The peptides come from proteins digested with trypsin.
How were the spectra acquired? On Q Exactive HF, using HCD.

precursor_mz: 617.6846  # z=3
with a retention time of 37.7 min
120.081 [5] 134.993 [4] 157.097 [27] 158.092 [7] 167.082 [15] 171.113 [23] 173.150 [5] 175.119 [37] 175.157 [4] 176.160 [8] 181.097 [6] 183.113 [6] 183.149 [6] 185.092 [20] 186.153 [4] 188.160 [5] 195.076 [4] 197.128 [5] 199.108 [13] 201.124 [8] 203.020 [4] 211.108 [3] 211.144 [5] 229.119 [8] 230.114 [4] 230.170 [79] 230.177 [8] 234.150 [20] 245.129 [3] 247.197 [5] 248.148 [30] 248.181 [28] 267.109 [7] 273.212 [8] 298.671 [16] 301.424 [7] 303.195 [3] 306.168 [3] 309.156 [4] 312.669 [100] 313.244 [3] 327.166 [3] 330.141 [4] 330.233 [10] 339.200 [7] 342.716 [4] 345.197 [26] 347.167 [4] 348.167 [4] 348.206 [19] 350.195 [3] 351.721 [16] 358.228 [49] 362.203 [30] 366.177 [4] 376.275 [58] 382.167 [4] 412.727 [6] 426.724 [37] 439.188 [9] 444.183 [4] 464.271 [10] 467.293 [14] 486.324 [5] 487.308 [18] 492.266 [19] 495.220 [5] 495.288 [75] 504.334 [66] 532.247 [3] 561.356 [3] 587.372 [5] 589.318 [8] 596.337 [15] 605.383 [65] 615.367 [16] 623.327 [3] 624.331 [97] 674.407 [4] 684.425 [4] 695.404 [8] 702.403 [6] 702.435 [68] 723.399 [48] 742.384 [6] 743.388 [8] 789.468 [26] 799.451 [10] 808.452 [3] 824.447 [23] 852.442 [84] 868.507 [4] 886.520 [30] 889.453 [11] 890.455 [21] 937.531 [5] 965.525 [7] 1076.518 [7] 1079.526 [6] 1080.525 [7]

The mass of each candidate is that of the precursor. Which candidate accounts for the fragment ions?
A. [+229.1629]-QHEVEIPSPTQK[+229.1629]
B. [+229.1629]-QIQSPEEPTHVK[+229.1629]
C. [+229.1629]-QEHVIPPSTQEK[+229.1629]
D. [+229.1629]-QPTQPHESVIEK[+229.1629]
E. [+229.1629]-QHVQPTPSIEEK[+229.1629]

(A)

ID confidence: 0.99
Fragment ions: 157.10 [internal-PS-28]; 167.08 [internal-PS-18]; 171.11 [internal-PT-28]; 181.10 [internal-PT-18]; 183.15 [internal-IP-28]; 185.09 [internal-PS]; 199.11 [internal-PT]; 201.12 [internal-EV-28]; 211.11 [internal-EV-18]; 211.14 [internal-IP]; 229.12 [internal-EV]; 230.11 [internal-TQ]; 230.17 [tag ion]; 248.15 [b2(2+)]; 267.11 [internal-HE]; 303.20 [y3(2+)]; 309.16 [internal-PTQ-18]; 312.67 [b3(2+)]; 327.17 [internal-PTQ]; 330.23 [a1]; 342.72 [y4-18(2+)]; 348.17 [internal-HEV-18]; 351.72 [y4(2+)]; 358.23 [b1]; 362.20 [b4(2+)]; 366.18 [internal-HEV]; 376.28 [y1]; 426.72 [b5(2+)]; 467.29 [a2]; 486.32 [y2-18]; 487.31 [y2-17]; 495.22 [internal-HEVE]; 495.29 [b2]; 504.33 [y2]; 587.37 [y3-18]; 596.34 [a3]; 605.38 [y3]; 624.33 [b3]; 684.43 [y4-18]; 695.40 [a4]; 702.44 [y4]; 723.40 [b4]; 789.47 [y5]; 824.45 [a5]; 852.44 [b5]; 868.51 [y6-18]; 886.52 [y6]; 937.53 [a6]; 965.53 [b6]
Further peaks fit a co-eluting peptide: [+229.1629]-DFPIANGDR [z=2] - 175.12 [y1]; 347.17 [y3]; 492.27 [b2]; 532.25 [y5]; 589.32 [b3]; 702.40 [b4]; 742.38 [y7]; 889.45 [y8]